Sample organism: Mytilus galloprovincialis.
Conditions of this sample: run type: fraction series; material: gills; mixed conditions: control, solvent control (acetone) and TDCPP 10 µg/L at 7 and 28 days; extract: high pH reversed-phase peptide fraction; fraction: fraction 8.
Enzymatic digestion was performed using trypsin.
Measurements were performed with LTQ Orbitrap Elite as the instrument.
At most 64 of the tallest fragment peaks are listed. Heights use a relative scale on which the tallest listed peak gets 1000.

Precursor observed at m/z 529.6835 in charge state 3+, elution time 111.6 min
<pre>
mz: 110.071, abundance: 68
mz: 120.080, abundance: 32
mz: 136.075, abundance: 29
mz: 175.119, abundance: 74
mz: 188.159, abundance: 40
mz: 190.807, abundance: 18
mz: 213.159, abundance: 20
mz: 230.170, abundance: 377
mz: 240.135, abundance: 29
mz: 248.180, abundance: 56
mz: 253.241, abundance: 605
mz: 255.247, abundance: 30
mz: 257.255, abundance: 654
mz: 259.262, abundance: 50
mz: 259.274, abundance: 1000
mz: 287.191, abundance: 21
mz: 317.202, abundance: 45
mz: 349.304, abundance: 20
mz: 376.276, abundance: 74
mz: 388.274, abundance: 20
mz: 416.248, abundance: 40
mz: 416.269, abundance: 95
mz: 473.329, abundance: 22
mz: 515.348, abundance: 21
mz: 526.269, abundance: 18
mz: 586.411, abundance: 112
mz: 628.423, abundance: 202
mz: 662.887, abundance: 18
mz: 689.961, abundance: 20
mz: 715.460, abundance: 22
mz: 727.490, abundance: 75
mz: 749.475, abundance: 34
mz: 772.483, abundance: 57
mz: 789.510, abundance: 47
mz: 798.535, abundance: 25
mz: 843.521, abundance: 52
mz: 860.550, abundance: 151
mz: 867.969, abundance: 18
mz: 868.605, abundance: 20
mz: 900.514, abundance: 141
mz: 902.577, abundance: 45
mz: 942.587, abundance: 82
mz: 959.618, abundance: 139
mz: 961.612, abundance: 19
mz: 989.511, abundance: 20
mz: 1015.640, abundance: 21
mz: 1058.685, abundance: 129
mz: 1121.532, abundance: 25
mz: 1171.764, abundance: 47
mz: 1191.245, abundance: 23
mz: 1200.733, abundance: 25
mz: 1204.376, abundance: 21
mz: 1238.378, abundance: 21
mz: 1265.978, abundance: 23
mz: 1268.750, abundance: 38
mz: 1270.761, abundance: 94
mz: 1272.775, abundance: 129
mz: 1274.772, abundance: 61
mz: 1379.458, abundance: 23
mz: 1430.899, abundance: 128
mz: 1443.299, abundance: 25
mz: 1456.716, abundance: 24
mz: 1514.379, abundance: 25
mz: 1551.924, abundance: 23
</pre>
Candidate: (tmt)-SVLVVAGSLK(tmt)R
How sure: confident, 99%
Mods: a TMT 6/10/11-plex tag on the N-terminus and a TMT 6/10/11-plex tag on K10 | Chemical formula: C66[13C]8H133N17[15N]2O18 | Calculated monoisotopic mass: 1586.0285 Da | Matched intensity: 29%
Marked peaks: y1+ 175.119, tag ion 230.170, b1+ 317.202, a2+ 388.274, b2+ 416.269, y2-NH3+ 515.348, b4+ 628.423, y4-NH3+ 715.460, b5+ 727.490, y5-NH3+ 772.483, y5+ 789.510, b6+ 798.535, y6-NH3+ 843.521, y6+ 860.550, b8+ 942.587, y7+ 959.618, y8+ 1058.685, y9+ 1171.764